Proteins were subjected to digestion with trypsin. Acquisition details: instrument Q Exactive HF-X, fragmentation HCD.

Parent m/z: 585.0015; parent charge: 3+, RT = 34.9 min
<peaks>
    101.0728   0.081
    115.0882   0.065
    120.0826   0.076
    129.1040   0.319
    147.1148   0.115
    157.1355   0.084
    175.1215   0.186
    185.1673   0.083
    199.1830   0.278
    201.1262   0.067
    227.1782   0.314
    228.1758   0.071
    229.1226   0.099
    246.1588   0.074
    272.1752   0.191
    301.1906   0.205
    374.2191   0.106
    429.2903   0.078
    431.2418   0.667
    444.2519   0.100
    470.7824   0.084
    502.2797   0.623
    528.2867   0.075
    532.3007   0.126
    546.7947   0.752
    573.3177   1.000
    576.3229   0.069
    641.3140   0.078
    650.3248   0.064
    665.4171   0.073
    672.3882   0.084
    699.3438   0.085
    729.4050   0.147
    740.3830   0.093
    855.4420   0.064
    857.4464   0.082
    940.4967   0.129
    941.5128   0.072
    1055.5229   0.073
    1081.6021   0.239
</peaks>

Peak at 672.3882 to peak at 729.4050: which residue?
Gap 57.0168: glycine (G), residue mass 57.0215.

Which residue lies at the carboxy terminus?
Arginine (R).

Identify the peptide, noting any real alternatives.
ILVKPAEEGSGVAAGGAAR (almost certain)

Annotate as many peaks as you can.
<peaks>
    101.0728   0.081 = unknown
    115.0882   0.065 = unknown
    120.0826   0.076 = unknown
    129.1040   0.319 = unknown
    147.1148   0.115 = unknown
    157.1355   0.084 = unknown
    175.1215   0.186 = y1
    185.1673   0.083 = unknown
    199.1830   0.278 = a2
    201.1262   0.067 = unknown
    227.1782   0.314 = b2
    228.1758   0.071 = internal VK
    229.1226   0.099 = unknown
    246.1588   0.074 = y2
    272.1752   0.191 = unknown
    301.1906   0.205 = unknown
    374.2191   0.106 = y4
    429.2903   0.078 = unknown
    431.2418   0.667 = y5
    444.2519   0.100 = unknown
    470.7824   0.084 = unknown
    502.2797   0.623 = y6
    528.2867   0.075 = unknown
    532.3007   0.126 = b11-18(2+)
    546.7947   0.752 = unknown
    573.3177   1.000 = y7
    576.3229   0.069 = unknown
    641.3140   0.078 = unknown
    650.3248   0.064 = y15(2+)
    665.4171   0.073 = unknown
    672.3882   0.084 = y8
    699.3438   0.085 = unknown
    729.4050   0.147 = y9
    740.3830   0.093 = unknown
    855.4420   0.064 = unknown
    857.4464   0.082 = unknown
    940.4967   0.129 = unknown
    941.5128   0.072 = unknown
    1055.5229   0.073 = unknown
    1081.6021   0.239 = b11
</peaks>

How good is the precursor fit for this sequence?
A theoretical m/z of 584.9916 puts the error at +16.9 ppm.

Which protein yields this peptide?
Small ribosomal subunit protein uS5 (rpsE, A0AB35FZU4, Leuconostoc gelidum), residues 96 to 114.